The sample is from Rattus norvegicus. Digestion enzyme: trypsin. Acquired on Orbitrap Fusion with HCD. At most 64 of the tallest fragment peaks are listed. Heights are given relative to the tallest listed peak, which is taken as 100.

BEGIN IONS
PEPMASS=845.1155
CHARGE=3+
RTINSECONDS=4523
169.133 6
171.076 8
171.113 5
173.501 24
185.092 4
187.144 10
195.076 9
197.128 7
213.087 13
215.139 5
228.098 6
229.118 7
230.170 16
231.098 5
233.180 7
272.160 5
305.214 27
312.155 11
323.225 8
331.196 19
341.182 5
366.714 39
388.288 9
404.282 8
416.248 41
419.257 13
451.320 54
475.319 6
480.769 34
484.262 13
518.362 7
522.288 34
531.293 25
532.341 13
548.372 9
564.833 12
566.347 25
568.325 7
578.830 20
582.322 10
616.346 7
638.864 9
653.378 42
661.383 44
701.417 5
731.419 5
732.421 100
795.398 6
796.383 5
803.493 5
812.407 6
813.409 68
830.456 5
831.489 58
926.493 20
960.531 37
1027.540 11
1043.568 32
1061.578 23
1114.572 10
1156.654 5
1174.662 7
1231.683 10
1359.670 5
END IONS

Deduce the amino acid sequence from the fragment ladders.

For precursor m/z 845.1155 and charge 3+: neutral mass 2532.325 Da.

Starting from water plus a proton (19.018), the y series reads from the C-terminus:
y1 451.320: +432.302 = K(+304.21)
y2 566.347: +115.027 = D
y3 653.378: +87.031 = S
y4 813.409: +160.031 = C(+57.02)
y5 926.493: +113.084 = L/I
y6 1027.540: +101.047 = T
y7 1114.572: +87.032 = S
y ion 1359.670: +245.098 = a gap that could be M + N
Between the last y ion and the whole peptide (MH+): 1173.66 = an unresolved gap

From a start of one proton (1.007), the b ions read from the N-terminal end:
b1 419.257: +418.250 = N with the terminal +304.21
b2 532.341: +113.084 = L/I
b3 661.383: +129.042 = E
b4 732.421: +71.038 = A
b5 831.489: +99.068 = V
b6 960.531: +129.042 = E
b7 1061.578: +101.047 = T
b8 1174.662: +113.084 = L/I
b9 1231.683: +57.021 = G

b 1231.683 plus y 1114.572 differs from the neutral mass plus two protons by 188.08 = a gap that could be S + T

The steps fix (+304.21)-NLEAVETLG[gap 188.08]STLC(+57.02)SDK(+304.21), where a mass stands for residues that they leave open. Mass does not tell L from I, so L stands for either.

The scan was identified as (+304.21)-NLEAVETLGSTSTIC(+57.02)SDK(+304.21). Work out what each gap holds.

ST accounts for the 188.08 gap (calc. 188.080).
Calculated mass 2532.324 Da; observed 2532.325 Da.

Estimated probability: 99%
Fragment annotation:
451.320	y1
566.347	y2
653.378	y3
813.409	y4
926.493	y5
1027.540	y6
1114.572	y7
1359.670	y10
419.257	b1
532.341	b2
661.383	b3
732.421	b4
831.489	b5
960.531	b6
1061.578	b7
1174.662	b8
1231.683	b9
795.398	y4-H2O
796.383	y4-NH3
1043.568	b7-H2O
1156.654	b8-H2O
803.493	a5
171.113	internal AV
187.144	internal TL-CO
197.128	internal TL-H2O
213.087	internal ET-H2O
215.139	internal TL
229.118	internal VE
231.098	internal ET
272.160	internal TLG
305.214	cleaved tag